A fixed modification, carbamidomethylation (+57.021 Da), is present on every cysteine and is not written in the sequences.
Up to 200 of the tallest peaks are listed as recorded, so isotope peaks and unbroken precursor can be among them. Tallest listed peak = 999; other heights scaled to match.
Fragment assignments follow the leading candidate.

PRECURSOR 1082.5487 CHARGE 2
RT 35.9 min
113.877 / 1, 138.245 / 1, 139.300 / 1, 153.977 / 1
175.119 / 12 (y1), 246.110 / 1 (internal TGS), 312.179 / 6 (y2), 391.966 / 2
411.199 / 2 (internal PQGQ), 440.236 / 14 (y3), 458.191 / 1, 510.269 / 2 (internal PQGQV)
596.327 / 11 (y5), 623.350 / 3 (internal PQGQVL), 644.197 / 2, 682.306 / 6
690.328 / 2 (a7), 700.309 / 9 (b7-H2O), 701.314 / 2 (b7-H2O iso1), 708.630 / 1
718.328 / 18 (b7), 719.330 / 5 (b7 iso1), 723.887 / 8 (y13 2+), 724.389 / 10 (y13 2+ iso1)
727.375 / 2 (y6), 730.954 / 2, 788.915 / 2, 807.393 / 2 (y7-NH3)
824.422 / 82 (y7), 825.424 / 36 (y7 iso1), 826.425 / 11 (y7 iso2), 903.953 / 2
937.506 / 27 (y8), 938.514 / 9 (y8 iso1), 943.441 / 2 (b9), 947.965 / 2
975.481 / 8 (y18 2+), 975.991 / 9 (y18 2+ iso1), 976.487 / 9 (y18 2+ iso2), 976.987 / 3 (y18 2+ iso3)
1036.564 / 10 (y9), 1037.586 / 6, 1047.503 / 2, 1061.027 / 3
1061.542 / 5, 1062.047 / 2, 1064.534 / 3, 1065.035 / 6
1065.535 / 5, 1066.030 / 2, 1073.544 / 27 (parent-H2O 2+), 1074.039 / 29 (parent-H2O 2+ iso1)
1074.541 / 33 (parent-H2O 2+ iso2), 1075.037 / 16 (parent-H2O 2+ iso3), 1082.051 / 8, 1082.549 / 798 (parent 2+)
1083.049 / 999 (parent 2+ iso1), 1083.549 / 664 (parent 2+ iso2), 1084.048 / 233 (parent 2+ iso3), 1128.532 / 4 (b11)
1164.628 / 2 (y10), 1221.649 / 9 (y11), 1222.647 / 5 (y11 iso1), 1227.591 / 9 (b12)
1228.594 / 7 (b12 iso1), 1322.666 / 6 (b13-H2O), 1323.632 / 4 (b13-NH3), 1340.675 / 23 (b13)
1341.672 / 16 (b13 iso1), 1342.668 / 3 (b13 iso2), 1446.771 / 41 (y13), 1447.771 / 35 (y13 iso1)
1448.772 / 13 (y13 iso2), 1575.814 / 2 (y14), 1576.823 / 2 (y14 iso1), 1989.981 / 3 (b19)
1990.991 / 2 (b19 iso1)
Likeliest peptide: LTGSTEEPQGQVLPMGVQHR [very strong]
PTMs: none | Calculated monoisotopic mass: 2163.0743 Da | Intensity explained: 98% | Bonds covered: 13 of 19 | Organism: Homo sapiens | Precursor neutral mass: 2163.083 Da

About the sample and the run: Sample: Homo sapiens. Digestion of the proteins employed trypsin. Fragmentation technique: HCD.